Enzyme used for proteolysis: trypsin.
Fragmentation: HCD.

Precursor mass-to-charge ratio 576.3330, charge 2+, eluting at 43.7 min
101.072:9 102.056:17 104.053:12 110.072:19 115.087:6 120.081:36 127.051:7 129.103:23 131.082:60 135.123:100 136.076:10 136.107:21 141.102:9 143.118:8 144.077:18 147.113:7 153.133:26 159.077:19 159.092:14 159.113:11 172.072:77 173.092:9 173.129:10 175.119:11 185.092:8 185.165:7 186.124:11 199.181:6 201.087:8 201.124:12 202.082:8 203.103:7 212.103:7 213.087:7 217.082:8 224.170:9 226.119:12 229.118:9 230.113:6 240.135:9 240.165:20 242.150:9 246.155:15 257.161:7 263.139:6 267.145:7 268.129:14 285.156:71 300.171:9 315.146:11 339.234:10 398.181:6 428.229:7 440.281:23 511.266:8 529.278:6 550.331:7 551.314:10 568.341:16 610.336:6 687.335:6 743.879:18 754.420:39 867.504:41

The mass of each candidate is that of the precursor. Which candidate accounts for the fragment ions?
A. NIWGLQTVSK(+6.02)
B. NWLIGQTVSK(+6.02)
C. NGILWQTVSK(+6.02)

C, i.e. NGILWQTVSK(+6.02). Compare the matched b and y ions: 5 for A, 5 for B and 9 for C.

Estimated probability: 99%
Peaks accounted for:
- y1, 153.133
- y2, 240.165
- y3, 339.234
- y4, 440.281
- y5, 568.341
- y6, 754.420
- y7, 867.504
- b2, 172.072
- b3, 285.156
- y1-H2O, 135.123
- y1-NH3, 136.107
- y5-H2O, 550.331
- y5-NH3, 551.314
- b3-H2O, 267.145
- b3-NH3, 268.129
- a2, 144.077
- a3, 257.161
- int TV-CO, 173.129
- int TV, 201.124
- int QT-H2O, 212.103
- int QT, 230.113
- int LW, 300.171
- int WQ, 315.146
- int LWQ, 428.229
- int LWQT, 529.278
- imm(Q), 101.072
- imm(W), 159.092